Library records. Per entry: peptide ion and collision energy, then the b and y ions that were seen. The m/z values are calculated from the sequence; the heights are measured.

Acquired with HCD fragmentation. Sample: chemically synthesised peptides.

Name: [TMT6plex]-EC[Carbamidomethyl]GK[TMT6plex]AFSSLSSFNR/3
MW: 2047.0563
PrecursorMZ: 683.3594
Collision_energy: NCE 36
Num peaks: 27
175.1190 100 y1
289.1619 9 y2
359.2128 49 b1
436.2303 9 y3
467.2650 40 b4^2
502.7836 49 b5^2
519.2435 17 b2
523.2623 14 y4
576.3178 60 b6^2
610.2944 32 y5
619.8338 40 b7^2
663.3499 77 b8^2
719.8918 59 b9^2
723.3784 18 y6
736.9066 8 y11^2
763.4079 70 b10^2
765.4173 28 y12^2
806.9239 63 b11^2
810.4105 27 y7
845.4326 78 y13^2
880.4581 27 b12^2
897.4424 53 y8
937.4796 97 b13^2
1044.5109 34 y9
1115.5480 36 y10
1151.6283 4 b6
1325.6924 3 b8

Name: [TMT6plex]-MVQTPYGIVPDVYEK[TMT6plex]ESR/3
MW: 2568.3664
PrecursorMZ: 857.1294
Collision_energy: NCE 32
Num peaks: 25
175.1190 8 y1
262.1510 23 y2
361.2107 23 b1
374.7294 8 y4^2
460.2791 23 b2
570.3165 85 y7^2
588.3377 38 b3
676.3564 92 y9^2
689.3854 85 b4
725.8906 23 y10^2
810.9434 8 y12^2
941.0014 38 y14^2
949.5015 8 b6
991.5253 8 y15^2
1006.5229 69 b7
1040.5574 8 y6
1055.5546 8 y16^2
1105.0887 8 y17^2
1119.6069 38 b8
1139.6259 15 y7
1154.6187 15 b16^2
1218.6754 23 b9
1351.7056 100 y9
1430.7551 8 b11
1450.7739 15 y10

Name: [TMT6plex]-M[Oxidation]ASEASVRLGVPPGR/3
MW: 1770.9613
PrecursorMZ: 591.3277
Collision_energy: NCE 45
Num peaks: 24
165.1002 1 y3^2
175.1190 99 y1
213.6266 8 y4^2
232.1404 7 y2
329.1932 23 y3
377.2056 4 b1
426.2459 100 y4
448.2427 3 b2
475.7983 7 y9^2
519.3143 3 y10^2
525.3143 9 y5
535.2748 3 b3
554.8329 32 y11^2
582.3358 54 y6
619.3542 16 y12^2
624.3344 7 b10^2
662.8702 12 y13^2
664.3173 7 b4
695.4199 42 y7
698.3888 37 y14^2
722.3950 2 b12^2
735.3544 4 b5
822.3865 5 b6
1395.7703 2 y14

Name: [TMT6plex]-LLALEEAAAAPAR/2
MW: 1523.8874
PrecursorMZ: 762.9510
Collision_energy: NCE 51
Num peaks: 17
175.1190 71 y1
246.1561 4 y2
343.2088 18 y3
343.2543 100 b1
414.2459 7 y4
456.3383 60 b2
485.2831 7 y5
527.3754 72 b3
556.3202 6 y6
627.3573 13 y7
640.4595 37 b4
756.3999 6 y8
769.5021 39 b5
885.4424 3 y9
898.5447 22 b6
969.5818 6 b7
998.5266 2 y10

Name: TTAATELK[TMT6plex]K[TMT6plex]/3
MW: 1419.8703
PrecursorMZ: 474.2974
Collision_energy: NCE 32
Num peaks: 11
203.1026 12 b2
274.1397 3 b3
345.1768 2 b4
367.2704 11 y2^2
376.2757 9 y1
423.8125 19 y3^2
488.3338 21 y4^2
538.8576 57 y5^2
574.3762 55 y6^2
609.8947 100 y7^2
660.4186 6 y8^2

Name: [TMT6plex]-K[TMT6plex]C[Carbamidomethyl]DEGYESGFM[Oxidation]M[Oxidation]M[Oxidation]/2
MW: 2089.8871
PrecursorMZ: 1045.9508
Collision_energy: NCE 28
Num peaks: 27
166.0532 10 y1
313.0887 67 y2
460.1241 53 y3
587.4281 19 b1
606.3102 6 b6^2
607.1924 11 y4
664.2139 15 y5
670.8315 27 b7^2
714.3475 14 b8^2
742.8582 23 b9^2
747.4587 4 b2
751.2460 27 y6
816.3925 63 b10^2
862.4857 76 b3
880.2885 6 y7
889.9102 100 b11^2
963.4279 65 b12^2
991.5283 27 b4
1048.5498 11 b5
1100.3733 4 y9
1211.6130 24 b6
1229.4159 5 y10
1340.6556 52 b7
1427.6877 21 b8
1484.7091 10 b9
1631.7776 21 b10
1778.8130 5 b11